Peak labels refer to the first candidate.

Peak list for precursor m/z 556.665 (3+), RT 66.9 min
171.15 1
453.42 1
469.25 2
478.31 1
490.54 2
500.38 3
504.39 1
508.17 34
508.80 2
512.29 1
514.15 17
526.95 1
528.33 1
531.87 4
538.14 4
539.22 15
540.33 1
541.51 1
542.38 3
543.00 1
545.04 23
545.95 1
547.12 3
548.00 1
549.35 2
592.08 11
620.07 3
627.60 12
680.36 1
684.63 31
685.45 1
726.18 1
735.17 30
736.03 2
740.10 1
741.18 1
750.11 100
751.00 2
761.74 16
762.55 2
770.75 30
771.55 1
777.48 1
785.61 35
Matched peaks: 542.38 -> y(9)^2; 592.08 -> y(10)^2; 627.60 -> y(11)^2; 684.63 -> y(12)^2; 735.17 -> y(13)^2; 490.54 -> y(13)^3; 770.75 -> y(14)^2; 761.74 -> y(14)-H2O^2; 514.15 -> b(11)^2 or y(14)^3
Rank 1: GAATNAVQIAELLIKR
Est. probability: 99%
Alternatives: none close
Modifications: none
Calculated mass: 1666.9730 Da
Explained intensity: 37%
Bonds covered: 6 of 15
Precursor neutral mass: 1666.973 Da

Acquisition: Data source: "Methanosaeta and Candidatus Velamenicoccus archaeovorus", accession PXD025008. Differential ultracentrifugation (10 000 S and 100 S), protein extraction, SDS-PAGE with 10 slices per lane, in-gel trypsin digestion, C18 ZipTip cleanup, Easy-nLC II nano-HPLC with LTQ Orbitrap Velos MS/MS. Sample details: run type: fraction series; organism: Methanosaeta and Candidatus Velamenicoccus archaeovorus (enrichment culture); material: cells; medium: methanogenic medium with limonene as carbon source; extract: 10 000 S pellet (10kS cells); fraction: gel slice 10. The protease here was trypsin. The peptide ions were fragmented by CID; the mass spectrometer was LTQ Orbitrap Velos. MS2 resolution: low (0.5 m/z tolerance).